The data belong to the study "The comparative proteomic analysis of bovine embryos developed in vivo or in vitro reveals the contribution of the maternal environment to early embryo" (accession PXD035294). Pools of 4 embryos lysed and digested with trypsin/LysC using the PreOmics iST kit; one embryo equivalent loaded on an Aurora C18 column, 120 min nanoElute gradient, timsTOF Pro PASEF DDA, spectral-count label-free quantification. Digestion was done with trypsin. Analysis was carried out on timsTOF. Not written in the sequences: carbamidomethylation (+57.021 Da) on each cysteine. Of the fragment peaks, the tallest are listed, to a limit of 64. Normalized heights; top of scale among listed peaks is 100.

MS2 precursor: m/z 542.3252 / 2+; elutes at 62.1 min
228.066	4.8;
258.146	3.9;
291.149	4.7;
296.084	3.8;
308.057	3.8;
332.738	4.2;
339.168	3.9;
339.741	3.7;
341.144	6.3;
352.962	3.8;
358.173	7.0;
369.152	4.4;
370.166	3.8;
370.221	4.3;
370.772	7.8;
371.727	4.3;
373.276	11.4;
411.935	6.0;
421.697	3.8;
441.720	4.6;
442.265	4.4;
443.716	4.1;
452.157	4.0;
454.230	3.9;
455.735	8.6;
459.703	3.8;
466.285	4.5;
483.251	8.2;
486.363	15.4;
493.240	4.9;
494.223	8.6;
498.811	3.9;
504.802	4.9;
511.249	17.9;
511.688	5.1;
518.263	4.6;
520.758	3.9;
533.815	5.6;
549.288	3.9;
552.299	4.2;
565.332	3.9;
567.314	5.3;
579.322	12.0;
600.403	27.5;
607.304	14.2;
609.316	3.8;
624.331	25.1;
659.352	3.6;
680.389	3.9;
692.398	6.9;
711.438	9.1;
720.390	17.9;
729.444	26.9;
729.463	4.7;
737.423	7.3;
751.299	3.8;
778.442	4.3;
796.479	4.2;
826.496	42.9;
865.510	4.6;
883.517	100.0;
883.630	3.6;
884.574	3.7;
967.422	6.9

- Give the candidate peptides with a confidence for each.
  - SLGPENLLLK	confident

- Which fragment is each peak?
  258.146 → b3
341.144 → PEN internal
373.276 → y3
442.265 → y8++
454.230 → PENL internal
486.363 → y4
498.811 → y9++
533.815 → prec-NH3++
600.403 → y5
680.389 → PENLLL internal
711.438 → y6-H2O
729.444 → y6
826.496 → y7
865.510 → y8-H2O
883.517 → y8